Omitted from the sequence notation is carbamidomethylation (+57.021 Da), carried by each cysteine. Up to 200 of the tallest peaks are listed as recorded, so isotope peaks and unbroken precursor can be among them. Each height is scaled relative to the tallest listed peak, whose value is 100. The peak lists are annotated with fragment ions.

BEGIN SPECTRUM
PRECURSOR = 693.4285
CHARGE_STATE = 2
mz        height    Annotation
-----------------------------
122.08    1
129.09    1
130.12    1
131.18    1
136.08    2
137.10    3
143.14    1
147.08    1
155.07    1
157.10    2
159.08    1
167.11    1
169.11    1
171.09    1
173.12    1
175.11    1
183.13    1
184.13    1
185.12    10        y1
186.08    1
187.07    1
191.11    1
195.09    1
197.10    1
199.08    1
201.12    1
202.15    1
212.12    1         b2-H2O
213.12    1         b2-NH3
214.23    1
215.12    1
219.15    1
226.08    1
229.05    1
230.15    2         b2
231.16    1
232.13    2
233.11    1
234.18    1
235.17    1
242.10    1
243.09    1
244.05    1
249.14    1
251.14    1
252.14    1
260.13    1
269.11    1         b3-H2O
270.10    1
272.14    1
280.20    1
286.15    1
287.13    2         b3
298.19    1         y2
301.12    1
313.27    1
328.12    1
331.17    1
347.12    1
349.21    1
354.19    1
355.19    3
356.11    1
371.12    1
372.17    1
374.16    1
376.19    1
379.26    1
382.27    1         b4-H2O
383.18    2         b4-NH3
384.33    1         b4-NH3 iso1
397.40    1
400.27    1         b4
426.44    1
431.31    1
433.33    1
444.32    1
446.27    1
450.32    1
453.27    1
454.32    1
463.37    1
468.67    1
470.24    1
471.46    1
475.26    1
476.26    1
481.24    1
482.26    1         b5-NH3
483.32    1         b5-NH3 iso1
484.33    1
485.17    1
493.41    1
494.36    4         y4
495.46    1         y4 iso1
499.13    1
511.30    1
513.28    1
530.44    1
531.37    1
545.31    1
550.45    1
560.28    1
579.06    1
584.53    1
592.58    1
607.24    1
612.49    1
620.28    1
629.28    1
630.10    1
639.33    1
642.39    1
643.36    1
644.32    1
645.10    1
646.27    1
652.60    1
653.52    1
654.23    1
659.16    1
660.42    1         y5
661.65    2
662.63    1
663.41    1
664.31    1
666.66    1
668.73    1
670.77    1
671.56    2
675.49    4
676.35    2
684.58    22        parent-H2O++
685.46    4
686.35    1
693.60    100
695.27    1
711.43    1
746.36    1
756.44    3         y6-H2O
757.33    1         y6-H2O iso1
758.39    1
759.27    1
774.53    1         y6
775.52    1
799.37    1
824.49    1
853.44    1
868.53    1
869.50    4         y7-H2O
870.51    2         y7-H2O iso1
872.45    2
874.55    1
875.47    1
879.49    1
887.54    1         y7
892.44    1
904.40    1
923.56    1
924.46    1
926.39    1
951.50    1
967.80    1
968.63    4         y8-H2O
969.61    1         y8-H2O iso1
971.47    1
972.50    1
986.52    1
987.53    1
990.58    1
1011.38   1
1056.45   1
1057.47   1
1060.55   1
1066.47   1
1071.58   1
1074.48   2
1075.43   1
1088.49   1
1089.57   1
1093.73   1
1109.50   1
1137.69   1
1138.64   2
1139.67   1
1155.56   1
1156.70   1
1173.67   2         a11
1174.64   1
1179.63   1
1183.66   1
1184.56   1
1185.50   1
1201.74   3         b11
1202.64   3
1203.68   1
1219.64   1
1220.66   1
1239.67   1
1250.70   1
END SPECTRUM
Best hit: QTGIVLNR[+10.0083]PVLR[+10.0083] [99%]
Elemental formula: C48[13C]12H108N12[15N]8O16
Calculated mass: 1384.8418 Da
Precursor mass error: +0.5 ppm
Matched intensity: 23%
Backbone bonds with an ion: 9 of 11
Protein's organism: Homo sapiens
Observed mass: 1384.842 Da
Order not shown by the fragments: Q1-T2, P9-V10

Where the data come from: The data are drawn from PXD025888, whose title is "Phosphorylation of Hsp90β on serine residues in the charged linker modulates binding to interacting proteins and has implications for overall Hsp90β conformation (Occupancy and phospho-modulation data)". Organism of origin: Homo sapiens. The mass spectrometer used for acquisition was Orbitrap Fusion. Fragments were measured at unit resolution, so match them within 0.5 m/z.